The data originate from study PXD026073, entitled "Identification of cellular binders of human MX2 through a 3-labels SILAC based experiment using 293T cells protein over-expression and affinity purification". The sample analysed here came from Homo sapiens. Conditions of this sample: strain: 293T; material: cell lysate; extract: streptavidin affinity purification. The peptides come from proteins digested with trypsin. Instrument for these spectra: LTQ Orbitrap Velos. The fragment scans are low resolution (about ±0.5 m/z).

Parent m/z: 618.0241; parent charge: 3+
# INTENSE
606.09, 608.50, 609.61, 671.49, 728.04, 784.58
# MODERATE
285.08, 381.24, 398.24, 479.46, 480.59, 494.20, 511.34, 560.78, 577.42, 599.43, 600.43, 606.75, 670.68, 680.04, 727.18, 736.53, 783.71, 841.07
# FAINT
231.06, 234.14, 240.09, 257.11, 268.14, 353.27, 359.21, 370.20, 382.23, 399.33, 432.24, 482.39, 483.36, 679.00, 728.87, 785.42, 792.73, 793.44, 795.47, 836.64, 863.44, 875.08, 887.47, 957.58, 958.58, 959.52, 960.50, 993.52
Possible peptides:
1. GNIIISTPEK(+4)WDILSR(+6) (confidence 99%)
Molecular formula: C77[13C]6H132[2H]4N22O25
Monoisotopic mass: 1851.0499 Da
Precursor error: +0.3 ppm
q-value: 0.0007
Taxon: Homo sapiens
Observed mass: 1851.050 Da
Order taken from the database: G1-N2, S6-T7, P8-K10, W11-D12
Labelled peaks: a3 257.11; b3 285.08; y3 381.24; y3 M+1 382.23; b4 398.24; b4 M+1 399.33; a5 483.36; y4 or b5-NH3 494.20; b5 511.34; y9(2+) 577.42; y11(2+) 671.49; b12(2+) 680.04; y12(2+) 728.04; b13(2+) 736.53; y13(2+) 784.58; b14(2+) 793.44; y6 795.47; b15(2+) 836.64; y14(2+) 841.07